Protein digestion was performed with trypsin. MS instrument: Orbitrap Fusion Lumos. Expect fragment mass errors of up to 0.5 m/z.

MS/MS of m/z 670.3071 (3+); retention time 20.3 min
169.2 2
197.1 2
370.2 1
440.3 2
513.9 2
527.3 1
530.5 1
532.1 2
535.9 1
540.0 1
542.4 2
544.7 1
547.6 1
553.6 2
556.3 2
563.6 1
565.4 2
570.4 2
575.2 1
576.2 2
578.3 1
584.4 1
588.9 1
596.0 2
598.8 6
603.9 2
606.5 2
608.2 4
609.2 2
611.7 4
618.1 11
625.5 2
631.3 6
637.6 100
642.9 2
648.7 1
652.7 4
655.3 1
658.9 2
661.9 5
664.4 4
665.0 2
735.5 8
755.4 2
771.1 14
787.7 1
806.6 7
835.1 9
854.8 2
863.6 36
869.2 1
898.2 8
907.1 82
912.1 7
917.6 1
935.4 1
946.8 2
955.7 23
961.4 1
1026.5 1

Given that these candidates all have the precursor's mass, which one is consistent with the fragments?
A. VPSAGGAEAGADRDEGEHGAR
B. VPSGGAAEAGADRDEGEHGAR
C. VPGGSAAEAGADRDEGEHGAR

B, sequence VPSGGAAEAGADRDEGEHGAR.

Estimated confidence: 99%
Interpreted peaks: 169.2 a(2) | 440.3 y(4) | 513.9 y(9)^2+ | 608.2 y(6)-H2O | 637.6 y(20)^3+ | 661.9 y(13)-H2O^2+ | 664.4 p-H2O^3+ | 735.5 y(14)^2+ | 771.1 y(15)^2+ | 806.6 y(16)^2+ | 835.1 y(17)^2+ | 863.6 y(18)^2+ | 907.1 y(19)^2+ | 955.7 y(20)^2+